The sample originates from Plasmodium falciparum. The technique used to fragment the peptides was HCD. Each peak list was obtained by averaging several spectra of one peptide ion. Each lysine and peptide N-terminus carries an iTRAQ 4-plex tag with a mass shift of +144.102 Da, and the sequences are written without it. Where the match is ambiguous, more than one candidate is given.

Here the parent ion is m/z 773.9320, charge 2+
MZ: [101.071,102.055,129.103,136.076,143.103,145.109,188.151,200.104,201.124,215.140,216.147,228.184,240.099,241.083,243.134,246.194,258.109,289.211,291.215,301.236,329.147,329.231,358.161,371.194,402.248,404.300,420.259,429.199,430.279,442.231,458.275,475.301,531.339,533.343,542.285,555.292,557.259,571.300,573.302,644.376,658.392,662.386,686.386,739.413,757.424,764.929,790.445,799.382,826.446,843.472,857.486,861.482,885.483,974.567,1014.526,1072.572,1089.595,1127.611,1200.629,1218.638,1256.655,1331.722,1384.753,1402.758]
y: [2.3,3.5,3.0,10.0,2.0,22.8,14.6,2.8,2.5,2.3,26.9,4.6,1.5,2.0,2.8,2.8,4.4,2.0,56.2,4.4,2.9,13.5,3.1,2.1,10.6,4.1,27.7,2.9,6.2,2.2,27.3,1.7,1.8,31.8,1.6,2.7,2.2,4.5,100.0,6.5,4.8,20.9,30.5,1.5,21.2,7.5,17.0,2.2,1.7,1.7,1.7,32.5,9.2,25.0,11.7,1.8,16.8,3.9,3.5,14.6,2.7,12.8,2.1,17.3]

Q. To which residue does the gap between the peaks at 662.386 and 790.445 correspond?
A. Observed 128.059, residue mass 128.059, matched to glutamine (Q).

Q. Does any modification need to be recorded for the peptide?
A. No modification to report.

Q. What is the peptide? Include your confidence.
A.
* ALEDLAQELEK (99%)

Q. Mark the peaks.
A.
m/z 101.071: imm. Q
m/z 102.055: imm. E
m/z 145.109: tag ion
m/z 188.151: a1
m/z 200.104: internal-AQ
m/z 215.140: internal-LE-28
m/z 216.147: b1
m/z 240.099: internal-QE-18
m/z 243.134: internal-LE
m/z 258.109: internal-QE
m/z 291.215: y1
m/z 301.236: a2
m/z 329.147: internal-AQE
m/z 329.231: b2
m/z 358.161: internal-LED
m/z 371.194: internal-QEL
m/z 402.248: y2-18
m/z 420.259: y2
m/z 429.199: internal-EDLA
m/z 430.279: a3
m/z 442.231: internal-LAQE
m/z 458.275: b3
m/z 533.343: y3
m/z 555.292: b4-18
m/z 573.302: b4
m/z 644.376: y4-18
m/z 658.392: a5
m/z 662.386: y4
m/z 686.386: b5
m/z 739.413: b6-18
m/z 757.424: b6
m/z 764.929: p-18^2
m/z 790.445: y5
m/z 843.472: y6-18
m/z 857.486: a7
m/z 861.482: y6
m/z 885.483: b7
m/z 974.567: y7
m/z 1014.526: b8
m/z 1072.572: y8-17
m/z 1089.595: y8
m/z 1127.611: b9
m/z 1200.629: y9-18
m/z 1218.638: y9
m/z 1256.655: b10
m/z 1331.722: y10

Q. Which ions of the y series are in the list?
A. y1, y2, y3, y4, y5, y6, y7, y8, y9 and y10.

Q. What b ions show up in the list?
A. b1, b2, b3, b4, b5, b6, b7, b8, b9 and b10.

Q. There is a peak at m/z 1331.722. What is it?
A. mz=1331.722; ion=y10; description=the last 10 residues (LEDLAQELEK), charge 1+